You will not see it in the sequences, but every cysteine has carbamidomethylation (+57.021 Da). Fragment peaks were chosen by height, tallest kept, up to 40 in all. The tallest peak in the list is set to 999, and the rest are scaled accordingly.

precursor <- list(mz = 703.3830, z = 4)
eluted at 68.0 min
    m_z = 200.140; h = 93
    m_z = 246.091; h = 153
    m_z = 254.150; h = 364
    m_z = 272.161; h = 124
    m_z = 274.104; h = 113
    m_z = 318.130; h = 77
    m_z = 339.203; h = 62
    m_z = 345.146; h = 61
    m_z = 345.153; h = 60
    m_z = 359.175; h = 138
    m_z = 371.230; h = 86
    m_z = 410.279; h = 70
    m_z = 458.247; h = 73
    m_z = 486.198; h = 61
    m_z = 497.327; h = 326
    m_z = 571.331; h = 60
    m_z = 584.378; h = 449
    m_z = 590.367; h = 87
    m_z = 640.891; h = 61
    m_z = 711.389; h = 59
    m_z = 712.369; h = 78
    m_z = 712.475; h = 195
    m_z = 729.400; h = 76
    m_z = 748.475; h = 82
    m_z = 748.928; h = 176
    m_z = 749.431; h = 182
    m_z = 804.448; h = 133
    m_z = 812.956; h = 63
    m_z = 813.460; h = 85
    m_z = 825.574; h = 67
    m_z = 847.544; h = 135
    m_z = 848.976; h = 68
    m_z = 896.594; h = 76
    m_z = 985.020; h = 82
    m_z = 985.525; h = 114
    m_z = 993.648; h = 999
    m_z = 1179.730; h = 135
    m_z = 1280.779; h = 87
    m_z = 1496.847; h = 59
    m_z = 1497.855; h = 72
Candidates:
1. GTIVMNLLSDAAQSETWPAIKPQLVK | high, 90%
Modified residues: none
Formula: C126H208N32O38S
Precursor mass error: -0.7 ppm
Share of listed intensity explained: 88%
Backbone bonds with an ion: 12 of 25
Protein match: Ketol-acid reductoisomerase, mitochondrial (FUG_LOCUS35183, A0A4E9E472)
Measured neutral mass: 2809.503 Da
Order taken from the database: G1-I3, M5-L7, S9-A12, S14-E15, A19-I20, P22-K26
Ions assigned: 246.091 [internal MN] | 254.150 [b3-H2O] | 272.161 [b3] | 274.104 [internal SDA] | 318.130 [internal SET] | 339.203 [internal PQL] | 359.175 [internal MNL] | 371.230 [b4] | 410.279 [internal PAIK] | 458.247 [internal IVMN] | 497.327 [y9++] | 584.378 [y5] | 590.367 [y10++] | 640.891 [y11++] | 711.389 [b7-H2O] | 712.369 [b7-NH3] | 712.475 [y6] | 729.400 [b7] | 748.928 [y13++] | 749.431 [y13++ M+1] | 804.448 [y14-NH3++] | 812.956 [y14++] | 813.460 [y14++ M+1] | 896.594 [y8] | 985.020 [y18++] | 985.525 [y18++ M+1] | 993.648 [y9] | 1179.730 [y10] | 1280.779 [y11] | 1496.847 [y13] | 1497.855 [y13 M+1]

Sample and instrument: The sample under study is from Fusarium graminearum. Conditions of this sample: extract: stress granule-enriched fraction. Proteins were subjected to digestion with trypsin. Spectra were acquired on Q Exactive.